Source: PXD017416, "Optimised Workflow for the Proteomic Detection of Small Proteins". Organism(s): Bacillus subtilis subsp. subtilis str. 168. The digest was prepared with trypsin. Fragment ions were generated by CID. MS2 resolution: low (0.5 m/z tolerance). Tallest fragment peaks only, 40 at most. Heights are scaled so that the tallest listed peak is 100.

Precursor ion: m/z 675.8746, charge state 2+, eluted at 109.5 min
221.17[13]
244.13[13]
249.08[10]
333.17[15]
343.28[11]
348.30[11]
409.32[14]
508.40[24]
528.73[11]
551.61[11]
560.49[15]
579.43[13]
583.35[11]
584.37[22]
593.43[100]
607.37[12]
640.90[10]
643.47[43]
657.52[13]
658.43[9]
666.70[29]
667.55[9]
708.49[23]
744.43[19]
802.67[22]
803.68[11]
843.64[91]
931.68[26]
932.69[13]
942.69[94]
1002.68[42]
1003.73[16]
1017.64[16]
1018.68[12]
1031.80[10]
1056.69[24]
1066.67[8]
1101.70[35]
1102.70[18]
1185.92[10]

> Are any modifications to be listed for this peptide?
Nope.

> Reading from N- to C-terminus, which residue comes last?
F (phenylalanine).

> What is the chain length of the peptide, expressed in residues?
11 residues.

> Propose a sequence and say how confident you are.
YRLPITVVNEF [0.99]

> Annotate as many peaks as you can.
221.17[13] unknown
244.13[13] unknown
249.08[10] unknown
333.17[15] unknown
343.28[11] unknown
348.30[11] unknown
409.32[14] y_3
508.40[24] y_4
528.73[11] unknown
551.61[11] unknown
560.49[15] unknown
579.43[13] unknown
583.35[11] unknown
584.37[22] unknown
593.43[100] b_10 2+
607.37[12] y_5
640.90[10] unknown
643.47[43] b_5
657.52[13] unknown
658.43[9] unknown
666.70[29] unknown
667.55[9] unknown
708.49[23] y_6
744.43[19] b_6
802.67[22] unknown
803.68[11] unknown
843.64[91] b_7
931.68[26] unknown
932.69[13] unknown
942.69[94] b_8
1002.68[42] unknown
1003.73[16] unknown
1017.64[16] unknown
1018.68[12] unknown
1031.80[10] y_9
1056.69[24] b_9
1066.67[8] unknown
1101.70[35] unknown
1102.70[18] unknown
1185.92[10] unknown

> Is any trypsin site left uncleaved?
1 left uncut: after R2.

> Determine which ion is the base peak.
The identity of the m/z 593.43 peak is b_10 2+: the first 10 residues (YRLPITVVNE), charge 2+.